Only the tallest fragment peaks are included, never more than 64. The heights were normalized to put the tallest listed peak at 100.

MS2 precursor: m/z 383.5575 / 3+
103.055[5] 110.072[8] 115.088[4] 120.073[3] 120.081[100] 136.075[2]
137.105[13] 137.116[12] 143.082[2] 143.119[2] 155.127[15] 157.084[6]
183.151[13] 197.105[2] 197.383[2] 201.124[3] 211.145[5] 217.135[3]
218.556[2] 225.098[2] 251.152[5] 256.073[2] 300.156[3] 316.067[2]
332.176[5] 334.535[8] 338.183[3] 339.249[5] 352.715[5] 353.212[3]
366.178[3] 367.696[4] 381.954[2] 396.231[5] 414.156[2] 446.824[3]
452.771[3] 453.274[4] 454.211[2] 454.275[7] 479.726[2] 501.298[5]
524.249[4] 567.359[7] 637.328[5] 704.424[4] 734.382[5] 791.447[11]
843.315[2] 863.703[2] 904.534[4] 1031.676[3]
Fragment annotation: 155.13 y1 +K(+8); 339.25 y3 +AL; 454.28 y4 +D; 567.36 y5 +L; 704.42 y6 +H; 352.72 y6++; 791.45 y7 +S; 396.23 y7++; 904.53 y8 +L; 452.77 y8++; 501.30 y9++ +P; 334.54 y9+++; 137.12 y1-H2O; 217.14 a2; 183.15 int. PL-CO; 197.11 int. SH-CO; 201.12 int. LS; 211.15 int. PL; 225.10 int. SH; 251.15 int. HL; 300.16 int. LDA; 338.18 int. LSH; 366.18 int. HLD; 110.07 imm. H; 120.08 imm. F
Peptide call: FPLSHLDALK(+8) (confident)
Formula: C48[13C]6H85N11[15N]2O14 | Error: +2.2 ppm | Matched intensity: 72% | Backbone bonds with an ion: 8 of 9 | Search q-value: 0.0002 | Protein: Ribosomal oxygenase 2 (RIOX2, Q8IUF8) | Taxon: Homo sapiens | Measured neutral mass: 1147.651 Da | Order taken from the database: A8-L9

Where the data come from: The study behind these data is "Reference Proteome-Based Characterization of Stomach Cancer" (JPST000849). The sample was obtained from Homo sapiens. Experimental condition: strain: SNU-16; material: cells; health: stomach cancer; fraction: fraction 6. Digestion protease: trypsin. MS/MS on Q Exactive, fragmentation by HCD.